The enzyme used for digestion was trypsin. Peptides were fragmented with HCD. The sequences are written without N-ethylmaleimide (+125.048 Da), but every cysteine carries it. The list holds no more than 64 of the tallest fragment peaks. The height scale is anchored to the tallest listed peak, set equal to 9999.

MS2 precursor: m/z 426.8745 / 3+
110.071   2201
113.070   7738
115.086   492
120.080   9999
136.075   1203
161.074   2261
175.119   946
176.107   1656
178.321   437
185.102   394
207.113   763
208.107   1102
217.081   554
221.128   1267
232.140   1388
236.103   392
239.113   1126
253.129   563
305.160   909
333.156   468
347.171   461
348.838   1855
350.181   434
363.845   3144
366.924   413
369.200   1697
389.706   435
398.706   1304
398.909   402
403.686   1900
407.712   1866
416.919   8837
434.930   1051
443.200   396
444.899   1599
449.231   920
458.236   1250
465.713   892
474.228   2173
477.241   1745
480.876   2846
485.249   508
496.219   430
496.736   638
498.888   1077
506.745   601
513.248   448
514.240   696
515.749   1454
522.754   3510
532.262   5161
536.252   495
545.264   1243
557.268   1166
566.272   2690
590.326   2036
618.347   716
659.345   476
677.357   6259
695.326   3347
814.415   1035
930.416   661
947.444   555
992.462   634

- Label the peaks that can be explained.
  y1	175.12
y4	477.24
y5	590.33
y6	677.36
y7	814.42
y7^2	407.71
y8^2	458.24
y9^2	515.75
y10^2	566.27
y6-H2O	659.35
y7-H2O^2	398.71
y8-H2O^2	449.23
y9-H2O^2	506.75
y10-H2O^2	557.27
a2	221.13
imm H	110.07
imm F	120.08

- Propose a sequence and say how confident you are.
  FTDTHSLSQSR
How sure: almost certain, 99%

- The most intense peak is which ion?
  The peak at m/z 120.080 is assigned to imm F, which represents the immonium ion of phenylalanine.